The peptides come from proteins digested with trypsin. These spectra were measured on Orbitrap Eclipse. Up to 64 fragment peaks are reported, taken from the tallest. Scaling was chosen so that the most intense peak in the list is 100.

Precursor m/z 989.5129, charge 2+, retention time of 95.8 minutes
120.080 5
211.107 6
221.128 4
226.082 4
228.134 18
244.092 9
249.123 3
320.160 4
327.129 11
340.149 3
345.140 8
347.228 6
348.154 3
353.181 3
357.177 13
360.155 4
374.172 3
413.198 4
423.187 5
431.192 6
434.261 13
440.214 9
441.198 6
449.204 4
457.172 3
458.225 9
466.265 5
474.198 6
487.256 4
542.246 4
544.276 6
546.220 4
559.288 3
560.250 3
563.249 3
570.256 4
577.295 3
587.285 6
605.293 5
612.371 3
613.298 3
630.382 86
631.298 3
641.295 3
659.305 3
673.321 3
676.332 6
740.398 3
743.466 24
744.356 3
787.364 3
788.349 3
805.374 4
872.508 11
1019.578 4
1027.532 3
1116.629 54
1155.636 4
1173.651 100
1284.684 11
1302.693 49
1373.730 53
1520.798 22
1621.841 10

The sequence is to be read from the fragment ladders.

The precursor, m/z 989.5129 with charge state 2+, has neutral mass 1977.011 Da.

y series, read from the C-terminus, beginning at water plus a proton (19.018):
y ion 347.228: +328.210 = a gap, not read here
y ion 434.261: +87.033 = S
y ion 630.382: +196.121 = maybe P + V; order not shown
y ion 743.466: +113.084 = L/I
y ion 872.508: +129.042 = E
y ion 1019.578: +147.070 = F
y ion 1116.629: +97.051 = P
y ion 1173.651: +57.022 = G
y ion 1302.693: +129.042 = E
y ion 1373.730: +71.037 = A
y ion 1520.798: +147.068 = F
y ion 1621.841: +101.043 = T
Last y ion to whole peptide (MH+): 356.18 = a gap, not read here

The b-ion series, read from the N-terminus, with a start of 1.007 (one proton):
b2 228.134: +227.127 = maybe A + R, or L/I + N, or Q + V; order not shown
b3 357.177: +129.043 = E
b4 458.225: +101.048 = T
b5 605.293: +147.068 = F
b6 676.332: +71.039 = A
b7 805.374: +129.042 = E

From these steps alone: [gap 227.127]ETFAEGPFEL[gap 196.121]S[gap 328.210]. I and L are not distinguished.

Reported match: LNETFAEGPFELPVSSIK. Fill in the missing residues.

LN accounts for the 227.127 gap (calc. 227.127).
PV accounts for the 196.121 gap (calc. 196.121).
SIK accounts for the 328.210 gap (calc. 328.211).
Calculated mass 1977.010 Da; observed 1977.011 Da.

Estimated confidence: confident, 99%
Fragment ions: y11 1173.651 | y6 630.382 | y10 1116.629 | y13 1373.730 | y12 1302.693 | y7 743.466 | y14 1520.798 | b2 228.134 | b3 357.177 | y4 434.261 | int. NET-H2O 327.129 | y8 872.508 | y12-H2O 1284.684 | y15 1621.841 | b4-H2O 440.214 | int. NE 244.092 | b4 458.225 | int. NET 345.140 | b4-NH3 441.198 | b6 676.332 | b5-H2O 587.285 | b2-NH3 211.107 | y3 347.228 | int. EGPF 431.192 | b5 605.293 | imm(F) 120.080 | b7 805.374 | int. TFA 320.160 | int. PFEL 487.256 | int. NE-H2O 226.082 | int. ETFA 449.204 | y9 1019.578 | y11-H2O 1155.636 | int. TF-CO 221.128 | b7-H2O 787.364 | b6-NH3 659.305 | int. TF 249.123 | b3-NH3 340.149 | a5 577.295 | y6-H2O 612.371 | int. FAE 348.154 | b7-NH3 788.349 | int. PFE 374.172